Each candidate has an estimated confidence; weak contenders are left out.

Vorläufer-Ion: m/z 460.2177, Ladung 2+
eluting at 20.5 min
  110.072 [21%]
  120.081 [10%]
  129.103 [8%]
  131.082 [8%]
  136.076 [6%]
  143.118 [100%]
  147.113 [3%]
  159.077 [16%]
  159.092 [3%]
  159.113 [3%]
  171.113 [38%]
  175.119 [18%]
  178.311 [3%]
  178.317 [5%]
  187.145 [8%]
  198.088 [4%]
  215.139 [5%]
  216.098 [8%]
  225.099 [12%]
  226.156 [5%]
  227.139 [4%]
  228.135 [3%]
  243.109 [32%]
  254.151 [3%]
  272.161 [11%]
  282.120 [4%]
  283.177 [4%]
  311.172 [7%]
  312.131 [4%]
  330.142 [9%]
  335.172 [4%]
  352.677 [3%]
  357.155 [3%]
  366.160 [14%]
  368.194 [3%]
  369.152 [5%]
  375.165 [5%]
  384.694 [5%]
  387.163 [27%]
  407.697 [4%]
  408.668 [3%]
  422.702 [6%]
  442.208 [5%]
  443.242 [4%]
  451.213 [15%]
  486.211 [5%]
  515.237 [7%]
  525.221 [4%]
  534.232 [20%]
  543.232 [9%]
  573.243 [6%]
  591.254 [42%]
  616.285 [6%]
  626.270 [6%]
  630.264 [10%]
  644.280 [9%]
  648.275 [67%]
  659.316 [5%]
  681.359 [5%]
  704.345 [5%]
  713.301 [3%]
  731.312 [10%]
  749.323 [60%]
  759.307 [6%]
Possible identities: {"GLTGGFGSHS": "99%"}
Mods: none; Monoisotopic mass: 918.4195 Da; Precursor mass error: +1.4 ppm; Matched intensity: 79%; Bond coverage: 8 of 9; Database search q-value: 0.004; Peptide ends: one end was not made by the enzyme; Stretches of unproven order: G1-L2
Peak annotations:
- imm(H), 110.072
- imm(F), 120.081
- int TG-CO, 131.082
- a2, 143.118
- int TG, 159.077
- b2, 171.113
- int LT-CO, 187.145
- int TGG-H2O, 198.088
- int LT, 215.139
- int TGG, 216.098
- y2-H2O, 225.099
- y2, 243.109
- b3-H2O, 254.151
- b3, 272.161
- int GSH, 282.120
- b4-H2O, 311.172
- y3-H2O, 312.131
- y3, 330.142
- y8-H2O^2, 366.160
- b5-H2O, 368.194
- y4-H2O, 369.152
- y8^2, 375.165
- y4, 387.163
- b9^2, 407.697
- y9-H2O^2, 422.702
- p-H2O^2, 451.213
- y5, 534.232
- y6-H2O, 573.243
- y6, 591.254
- y7-H2O, 630.264
- y7, 648.275
- b8-H2O, 659.316
- y8-H2O, 731.312
- y8, 749.323

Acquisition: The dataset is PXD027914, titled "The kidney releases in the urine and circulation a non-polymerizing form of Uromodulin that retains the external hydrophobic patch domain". Taxon: Homo sapiens. Digestion was done with trypsin. Fragmentation by HCD.